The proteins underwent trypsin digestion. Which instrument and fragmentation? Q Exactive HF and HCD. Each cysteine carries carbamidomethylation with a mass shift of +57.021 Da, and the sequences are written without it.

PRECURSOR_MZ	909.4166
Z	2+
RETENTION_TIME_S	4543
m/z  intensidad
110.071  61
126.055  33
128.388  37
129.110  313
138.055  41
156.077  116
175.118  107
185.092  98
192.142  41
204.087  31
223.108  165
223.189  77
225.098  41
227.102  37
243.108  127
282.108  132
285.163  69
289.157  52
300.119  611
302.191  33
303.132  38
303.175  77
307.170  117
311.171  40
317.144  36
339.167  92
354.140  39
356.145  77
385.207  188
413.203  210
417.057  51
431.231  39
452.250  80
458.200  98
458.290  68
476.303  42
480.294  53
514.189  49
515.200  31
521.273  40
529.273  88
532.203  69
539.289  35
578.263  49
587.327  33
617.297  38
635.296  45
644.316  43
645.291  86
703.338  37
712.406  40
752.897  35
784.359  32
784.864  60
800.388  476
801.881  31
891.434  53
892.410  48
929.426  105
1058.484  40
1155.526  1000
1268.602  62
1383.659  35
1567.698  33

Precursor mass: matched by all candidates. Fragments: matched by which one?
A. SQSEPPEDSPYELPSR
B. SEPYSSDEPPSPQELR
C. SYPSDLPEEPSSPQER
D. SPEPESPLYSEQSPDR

C: SYPSDLPEEPSSPQER. In terms of matched b and y ions, the counts are 3 for A, 1 for B, 12 for C and 2 for D.

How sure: very strong, 99%
Assigned peaks: y1 at 175.118; a2 at 223.108; PSD-H2O internal at 282.108; PSD internal at 300.119; PEE internal at 356.145; PSDL internal at 413.203; y4 at 529.273; b5-H2O at 532.203; y10++ at 578.263; b6-H2O at 645.291; y6 at 703.338; y14++ at 784.359; y14++ M+1 at 784.864; y7 at 800.388; y8 at 929.426; y9 at 1058.484; y10 at 1155.526; y11 at 1268.602; y12 at 1383.659; y14 at 1567.698